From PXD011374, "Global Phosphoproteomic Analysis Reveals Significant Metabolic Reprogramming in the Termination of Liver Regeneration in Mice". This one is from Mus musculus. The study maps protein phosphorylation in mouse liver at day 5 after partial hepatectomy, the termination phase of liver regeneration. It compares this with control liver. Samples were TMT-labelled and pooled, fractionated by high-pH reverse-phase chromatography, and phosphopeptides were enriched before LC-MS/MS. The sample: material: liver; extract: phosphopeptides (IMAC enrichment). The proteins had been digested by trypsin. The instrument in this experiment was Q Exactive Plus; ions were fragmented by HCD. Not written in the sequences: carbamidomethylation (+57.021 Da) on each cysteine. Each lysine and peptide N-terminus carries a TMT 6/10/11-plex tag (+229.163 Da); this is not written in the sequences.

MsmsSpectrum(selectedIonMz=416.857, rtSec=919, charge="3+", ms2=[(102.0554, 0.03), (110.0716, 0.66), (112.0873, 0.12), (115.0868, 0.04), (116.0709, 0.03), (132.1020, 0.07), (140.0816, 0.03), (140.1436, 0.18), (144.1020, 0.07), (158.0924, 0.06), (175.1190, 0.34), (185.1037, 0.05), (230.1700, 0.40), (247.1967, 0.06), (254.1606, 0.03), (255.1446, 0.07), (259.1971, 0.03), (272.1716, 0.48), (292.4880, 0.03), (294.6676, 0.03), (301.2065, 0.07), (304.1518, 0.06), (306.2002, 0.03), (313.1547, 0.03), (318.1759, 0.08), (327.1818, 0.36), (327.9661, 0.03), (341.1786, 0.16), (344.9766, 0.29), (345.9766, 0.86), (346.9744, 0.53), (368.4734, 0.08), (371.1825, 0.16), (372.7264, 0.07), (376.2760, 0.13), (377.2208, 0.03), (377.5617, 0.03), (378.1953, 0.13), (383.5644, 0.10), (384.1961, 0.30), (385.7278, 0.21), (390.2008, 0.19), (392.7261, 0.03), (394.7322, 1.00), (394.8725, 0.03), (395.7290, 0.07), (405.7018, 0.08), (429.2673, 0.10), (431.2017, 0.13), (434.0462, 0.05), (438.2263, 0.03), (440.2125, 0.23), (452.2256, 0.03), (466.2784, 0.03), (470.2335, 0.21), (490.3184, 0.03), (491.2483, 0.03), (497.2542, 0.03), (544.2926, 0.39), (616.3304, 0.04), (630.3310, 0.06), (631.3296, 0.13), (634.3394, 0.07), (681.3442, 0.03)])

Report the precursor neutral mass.
Neutral mass: 1247.549 Da; formula: (m/z − 1.00728) × 3.

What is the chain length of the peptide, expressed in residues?
It contains 8 residues.

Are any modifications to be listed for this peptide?
Yes, namely phosphorylation on S6.

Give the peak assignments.
175.1190 y1 +R
272.1716 y2 +P
301.2065 b1 +A
429.2673 b2 +Q
544.2926 b3 +D
681.3442 b4 +H
341.1786 b4++
405.7018 b5++ +E
158.0924 y1-NH3
254.1606 y2-H2O
255.1446 y2-NH3
470.2335 y4-H3PO4
304.1518 y5-H3PO4++
440.2125 b6-H3PO4++
384.1961 prec-H3PO4+++
102.0554 immonium E
110.0716 immonium H
112.0873 immonium R-NH3
230.1700 cleaved tag

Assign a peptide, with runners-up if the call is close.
{"AQDHES[Phospho]PR": "firm"}